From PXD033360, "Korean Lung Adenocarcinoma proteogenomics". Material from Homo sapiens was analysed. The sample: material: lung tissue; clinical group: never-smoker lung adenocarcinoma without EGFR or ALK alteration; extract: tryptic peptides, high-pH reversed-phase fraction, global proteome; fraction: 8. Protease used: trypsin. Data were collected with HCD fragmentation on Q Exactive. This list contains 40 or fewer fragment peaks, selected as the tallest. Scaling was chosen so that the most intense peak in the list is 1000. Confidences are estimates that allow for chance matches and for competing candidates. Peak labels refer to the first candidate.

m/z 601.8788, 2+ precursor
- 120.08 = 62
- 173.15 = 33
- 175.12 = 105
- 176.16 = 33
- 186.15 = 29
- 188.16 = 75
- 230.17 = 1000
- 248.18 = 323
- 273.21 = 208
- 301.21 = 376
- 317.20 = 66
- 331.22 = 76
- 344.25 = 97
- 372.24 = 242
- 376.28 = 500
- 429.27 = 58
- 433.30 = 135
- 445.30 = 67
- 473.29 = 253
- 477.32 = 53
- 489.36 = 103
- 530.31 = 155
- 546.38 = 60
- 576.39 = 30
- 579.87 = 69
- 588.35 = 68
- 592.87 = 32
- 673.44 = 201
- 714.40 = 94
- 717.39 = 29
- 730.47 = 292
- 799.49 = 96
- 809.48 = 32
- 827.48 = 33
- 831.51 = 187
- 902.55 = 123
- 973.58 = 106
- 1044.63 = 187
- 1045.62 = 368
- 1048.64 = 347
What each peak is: tag ion 230.17, y1 376.28, b1 301.21, y5 730.47, b3 473.29, b2 372.24, a1 273.21, y4 673.44, y6 831.51, b4 530.31, y7 902.55, y2 489.36, a2 344.25, a7 799.49, b6 714.40, a3 445.30, b7 827.48, parent-18^2 592.87, b7-18 809.48, y3 576.39
Assignment: [+229.1629]-AATGPSIK[+229.1629]
Confidence in the match: 0.99
Modifications: a TMT 6/10/11-plex tag on the N-terminus and a TMT 6/10/11-plex tag on K8
Monoisotopic mass: 1201.7436 Da
Explained intensity: 64%
Backbone bonds with an ion: 7 of 7
Neutral mass: 1201.743 Da
Specificity: one end was not made by the enzyme
Order taken from the database: none